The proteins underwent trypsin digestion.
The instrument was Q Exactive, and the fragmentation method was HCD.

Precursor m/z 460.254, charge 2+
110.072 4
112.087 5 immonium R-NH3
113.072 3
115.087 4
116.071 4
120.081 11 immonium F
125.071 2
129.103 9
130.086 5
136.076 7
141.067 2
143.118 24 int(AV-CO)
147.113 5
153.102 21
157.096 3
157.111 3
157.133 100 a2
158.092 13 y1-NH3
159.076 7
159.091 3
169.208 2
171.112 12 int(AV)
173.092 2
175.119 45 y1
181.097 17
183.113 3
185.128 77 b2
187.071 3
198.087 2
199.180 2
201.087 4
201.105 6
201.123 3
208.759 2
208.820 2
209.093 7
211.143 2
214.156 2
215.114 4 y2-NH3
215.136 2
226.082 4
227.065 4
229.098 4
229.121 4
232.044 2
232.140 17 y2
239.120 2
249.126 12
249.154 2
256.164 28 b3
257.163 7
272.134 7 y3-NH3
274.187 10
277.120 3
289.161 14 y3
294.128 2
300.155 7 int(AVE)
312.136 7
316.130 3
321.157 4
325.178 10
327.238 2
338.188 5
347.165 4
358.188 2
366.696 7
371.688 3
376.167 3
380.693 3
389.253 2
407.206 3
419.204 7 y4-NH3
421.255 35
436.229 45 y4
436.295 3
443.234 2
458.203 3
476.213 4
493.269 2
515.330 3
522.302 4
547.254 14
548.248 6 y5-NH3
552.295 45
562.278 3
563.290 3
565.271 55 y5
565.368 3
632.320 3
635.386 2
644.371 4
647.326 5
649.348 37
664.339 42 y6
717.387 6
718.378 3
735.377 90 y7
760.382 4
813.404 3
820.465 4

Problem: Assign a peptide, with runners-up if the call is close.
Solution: ALAVEFGGR
Confidence: 99%

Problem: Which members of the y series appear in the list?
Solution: y1, y2, y3, y4, y5, y6 and y7.